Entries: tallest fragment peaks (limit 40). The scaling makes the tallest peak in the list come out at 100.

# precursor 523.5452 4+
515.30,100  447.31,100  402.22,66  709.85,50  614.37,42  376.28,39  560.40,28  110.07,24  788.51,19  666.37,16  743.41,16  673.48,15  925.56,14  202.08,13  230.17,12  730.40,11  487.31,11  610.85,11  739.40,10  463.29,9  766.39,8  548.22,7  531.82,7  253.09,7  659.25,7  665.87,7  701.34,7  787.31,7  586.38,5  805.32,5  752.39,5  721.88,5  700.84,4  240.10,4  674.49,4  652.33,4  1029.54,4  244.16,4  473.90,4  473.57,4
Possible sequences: {"[TMT6plex]-GDIVEQGTHHDLIAK[TMT6plex]": 0.99}
Modified residues: a TMT 6/10/11-plex tag on the N-terminus and a TMT 6/10/11-plex tag on K15
Elemental formula: C86[13C]8H153N23[15N]2O28
Matched intensity: 91%
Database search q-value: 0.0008
Residues the ladder does not order: G1-D2, G7-T8
Assigned peaks:
376.28 → y1
447.31 → y2
560.40 → y3
673.48 → y4
788.51 → y5
925.56 → y6
463.29 → y6^2
531.82 → y7^2
610.85 → y9^2
739.40 → y11^2
402.22 → b2
515.30 → b3
614.37 → b4
743.41 → b5
1029.54 → b8
652.33 → b10^2
709.85 → b11^2
473.57 → b11^3
766.39 → b12^2
665.87 → y10-H2O^2
666.37 → y10-NH3^2
730.40 → y11-H2O^2
700.84 → b11-H2O^2
701.34 → b11-NH3^2
487.31 → a3
586.38 → a4
253.09 → internal-HD
110.07 → H immonium
230.17 → tag ion
473.90 → b11^3 13C

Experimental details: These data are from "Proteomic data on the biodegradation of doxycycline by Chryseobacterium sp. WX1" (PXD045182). Taxonomy: Chryseobacterium sp. P567. Recorded for this sample: strain: WX1; material: cells; time: 24 h; medium: doxycycline degradation medium. Proteins were subjected to digestion with trypsin. Fragment spectra were generated by HCD and measured on Orbitrap Exploris 480.